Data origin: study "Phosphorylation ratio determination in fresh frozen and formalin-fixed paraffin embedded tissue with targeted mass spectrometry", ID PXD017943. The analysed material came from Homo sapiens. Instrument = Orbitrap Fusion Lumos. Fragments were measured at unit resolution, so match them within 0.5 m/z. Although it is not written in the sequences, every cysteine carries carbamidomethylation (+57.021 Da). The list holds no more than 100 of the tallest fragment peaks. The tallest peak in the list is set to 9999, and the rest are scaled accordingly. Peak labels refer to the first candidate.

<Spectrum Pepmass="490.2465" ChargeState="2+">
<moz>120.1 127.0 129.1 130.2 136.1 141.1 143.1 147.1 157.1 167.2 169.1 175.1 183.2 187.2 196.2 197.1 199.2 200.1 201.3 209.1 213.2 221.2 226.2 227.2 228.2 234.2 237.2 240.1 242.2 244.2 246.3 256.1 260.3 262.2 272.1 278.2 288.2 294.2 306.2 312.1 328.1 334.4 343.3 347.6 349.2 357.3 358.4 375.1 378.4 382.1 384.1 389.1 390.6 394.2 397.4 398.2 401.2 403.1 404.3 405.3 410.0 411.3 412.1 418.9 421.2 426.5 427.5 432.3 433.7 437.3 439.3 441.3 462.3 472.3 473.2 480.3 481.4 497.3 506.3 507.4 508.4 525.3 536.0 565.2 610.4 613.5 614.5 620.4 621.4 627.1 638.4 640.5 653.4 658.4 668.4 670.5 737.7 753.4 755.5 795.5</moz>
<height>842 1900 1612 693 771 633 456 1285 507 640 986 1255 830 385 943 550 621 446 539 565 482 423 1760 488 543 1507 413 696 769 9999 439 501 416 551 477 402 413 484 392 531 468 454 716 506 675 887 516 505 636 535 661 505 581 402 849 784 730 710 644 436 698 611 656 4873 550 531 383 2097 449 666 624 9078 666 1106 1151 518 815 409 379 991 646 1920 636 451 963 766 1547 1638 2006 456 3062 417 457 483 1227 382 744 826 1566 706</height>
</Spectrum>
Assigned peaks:
m/z 147.1: y1 +K
m/z 244.2: y2 +P
m/z 357.3: y3 +L
m/z 129.1: y1-H2O
m/z 226.2: y2-H2O
m/z 753.4: y7-H3PO4
m/z 240.1: b2-H2O
m/z 525.3: b5-H3PO4
m/z 638.4: b6-H3PO4
m/z 343.3: a3
m/z 441.3: precursor-H3PO4++
m/z 481.4: precursor-H2O++
Proposed peptide: QELT[Phospho]ALPK - 0.99
PTMs: phosphorylation on T4 | Theoretical neutral mass: 978.4787 Da | Precursor error: -0.3 ppm | Bond coverage: 3 of 7 | Measured neutral mass: 978.478 Da | Order taken from the database: Q1-A5